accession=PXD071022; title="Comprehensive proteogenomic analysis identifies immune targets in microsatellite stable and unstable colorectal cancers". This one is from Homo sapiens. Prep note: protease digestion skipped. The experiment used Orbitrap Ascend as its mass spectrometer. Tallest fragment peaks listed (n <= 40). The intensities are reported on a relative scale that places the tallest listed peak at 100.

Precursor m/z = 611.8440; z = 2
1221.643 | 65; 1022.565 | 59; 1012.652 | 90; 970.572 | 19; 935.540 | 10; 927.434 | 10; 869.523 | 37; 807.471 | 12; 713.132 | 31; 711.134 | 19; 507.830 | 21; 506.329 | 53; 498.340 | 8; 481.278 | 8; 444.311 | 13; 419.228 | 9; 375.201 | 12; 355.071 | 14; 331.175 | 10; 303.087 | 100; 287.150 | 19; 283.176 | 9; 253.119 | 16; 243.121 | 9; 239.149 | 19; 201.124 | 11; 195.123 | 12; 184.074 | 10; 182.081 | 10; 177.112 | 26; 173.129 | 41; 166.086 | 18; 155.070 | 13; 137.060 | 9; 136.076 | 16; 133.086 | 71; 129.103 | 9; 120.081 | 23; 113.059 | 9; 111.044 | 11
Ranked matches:
1. SLSQARLLTSF (99%)
Formula: C54H91N15O17
Monoisotopic mass: 1221.6717 Da
Error: +1.4 ppm
Share of listed intensity explained: 26%
Bonds covered: 6 of 10
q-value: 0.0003
Protein: Amino acid transporter heavy chain SLC3A2 (SLC3A2, P08195)
Position in protein: 434-444
Observed mass: 1221.673 Da
Residues the ladder does not order: S1-L2, A5-L8
Peak annotations:
1221.643 | 65 (?); 1022.565 | 59 (y9); 1012.652 | 90 (?); 970.572 | 19 (b9); 935.540 | 10 (y8); 927.434 | 10 (?); 869.523 | 37 (b8); 807.471 | 12 (y7); 713.132 | 31 (?); 711.134 | 19 (?); 507.830 | 21 (?); 506.329 | 53 (?); 498.340 | 8 (?); 481.278 | 8 (?); 444.311 | 13 (?); 419.228 | 9 (?); 375.201 | 12 (?); 355.071 | 14 (?); 331.175 | 10 (?); 303.087 | 100 (?); 287.150 | 19 (?); 283.176 | 9 (?); 253.119 | 16 (y2); 243.121 | 9 (?); 239.149 | 19 (?); 201.124 | 11 (b2); 195.123 | 12 (?); 184.074 | 10 (?); 182.081 | 10 (?); 177.112 | 26 (?); 173.129 | 41 (a2); 166.086 | 18 (y1); 155.070 | 13 (?); 137.060 | 9 (?); 136.076 | 16 (?); 133.086 | 71 (?); 129.103 | 9 (?); 120.081 | 23 (immonium F); 113.059 | 9 (?); 111.044 | 11 (?)